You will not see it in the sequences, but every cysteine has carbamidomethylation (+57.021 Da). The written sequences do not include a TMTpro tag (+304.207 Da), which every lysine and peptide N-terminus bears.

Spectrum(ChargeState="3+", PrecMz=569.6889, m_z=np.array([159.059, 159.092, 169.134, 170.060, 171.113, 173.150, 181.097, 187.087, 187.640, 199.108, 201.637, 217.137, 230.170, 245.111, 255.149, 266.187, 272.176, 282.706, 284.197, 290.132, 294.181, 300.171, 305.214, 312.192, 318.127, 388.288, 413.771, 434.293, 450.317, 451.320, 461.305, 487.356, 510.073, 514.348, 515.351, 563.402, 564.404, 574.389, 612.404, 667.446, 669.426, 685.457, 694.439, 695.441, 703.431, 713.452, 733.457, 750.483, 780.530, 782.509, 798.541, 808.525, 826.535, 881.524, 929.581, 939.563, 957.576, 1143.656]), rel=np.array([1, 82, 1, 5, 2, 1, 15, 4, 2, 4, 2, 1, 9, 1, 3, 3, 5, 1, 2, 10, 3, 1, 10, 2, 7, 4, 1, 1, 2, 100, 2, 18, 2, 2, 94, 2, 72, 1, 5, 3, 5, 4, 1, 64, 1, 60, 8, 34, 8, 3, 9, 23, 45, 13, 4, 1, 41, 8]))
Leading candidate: PIPTIMWLK, very strong, 99%
Mods: only the fixed ones | Explained intensity: 91% | Bonds covered: 7 of 8 | Protein's organism: Python bivittatus
Identified fragments:
imm. W	159.09
int. PT-CO	171.11
int. PT-H2O	181.10
int. PT	199.11
int. WL-CO	272.18
y2^2+	282.71
int. MW-CO	290.13
int. IPT-H2O	294.18
int. WL	300.17
intact tag	305.21
int. IPT	312.19
int. MW	318.13
y1-NH3	434.29
y1	451.32
a2	487.36
b2	515.35
y2	564.40
b3	612.40
a4	685.46
b4-H2O	695.44
b4	713.45
y3-NH3	733.46
y3	750.48
a5	798.54
b5-H2O	808.53
b5	826.54
y4	881.52
a6	929.58
b6-H2O	939.56
b6	957.58
b7	1143.66

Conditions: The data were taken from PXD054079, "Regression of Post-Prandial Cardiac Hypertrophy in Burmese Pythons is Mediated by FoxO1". Source species: Python bivittatus. Experimental condition: material: heart ventricle tissue; mixed: pooled feeding timepoints (TMT multiplex). Proteins were subjected to digestion with trypsin. The measurements were made on Q Exactive HF-X. The software merged each recognised isotope cluster into one peak at charge 1.